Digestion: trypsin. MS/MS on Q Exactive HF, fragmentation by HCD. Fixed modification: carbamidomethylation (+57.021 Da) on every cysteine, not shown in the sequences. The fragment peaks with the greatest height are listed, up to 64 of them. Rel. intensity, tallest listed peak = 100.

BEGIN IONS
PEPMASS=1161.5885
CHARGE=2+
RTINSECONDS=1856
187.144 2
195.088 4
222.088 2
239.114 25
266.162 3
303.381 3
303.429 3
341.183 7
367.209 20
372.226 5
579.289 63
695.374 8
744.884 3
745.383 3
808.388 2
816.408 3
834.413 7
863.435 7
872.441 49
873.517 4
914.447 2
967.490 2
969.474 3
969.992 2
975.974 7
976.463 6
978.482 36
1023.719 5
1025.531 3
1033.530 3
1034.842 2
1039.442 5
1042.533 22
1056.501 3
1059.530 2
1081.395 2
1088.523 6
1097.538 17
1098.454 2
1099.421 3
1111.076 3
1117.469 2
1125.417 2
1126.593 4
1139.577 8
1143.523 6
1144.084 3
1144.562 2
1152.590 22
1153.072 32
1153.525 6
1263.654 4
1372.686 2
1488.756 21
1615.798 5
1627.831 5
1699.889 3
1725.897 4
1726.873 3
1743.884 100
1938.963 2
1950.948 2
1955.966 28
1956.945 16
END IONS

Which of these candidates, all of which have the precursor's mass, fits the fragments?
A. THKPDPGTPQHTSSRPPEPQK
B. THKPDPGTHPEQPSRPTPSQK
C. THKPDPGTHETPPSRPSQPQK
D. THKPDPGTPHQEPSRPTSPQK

Option A: THKPDPGTPQHTSSRPPEPQK.

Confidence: confident
Fragment matches: 372.226 is y3, 695.374 is y6, 1025.531 is y9, 1126.593 is y10, 1263.654 is y11, 1488.756 is y13, 744.884 is y13²⁺, 1743.884 is y16, 872.441 is y16²⁺, 1955.966 is y18, 978.482 is y18²⁺, 1042.533 is y19²⁺, 1111.076 is y20²⁺, 239.114 is b2, 367.209 is b3, 579.289 is b5, 834.413 is b8, 1059.530 is b10, 1950.948 is b18, 975.974 is b18²⁺, 1088.523 is b20²⁺, 1725.897 is y16-H2O, 1726.873 is y16-NH3, 863.435 is y16-H2O²⁺, 1938.963 is y18-NH3, 969.474 is y18-H2O²⁺, 1033.530 is y19-H2O²⁺, 816.408 is b8-H2O, 914.447 is b9-NH3, 1152.590 is prec-H2O²⁺, 1153.072 is prec-NH3²⁺, 266.162 is int HK, 341.183 is int KPD, 745.383 is y13²⁺ M+1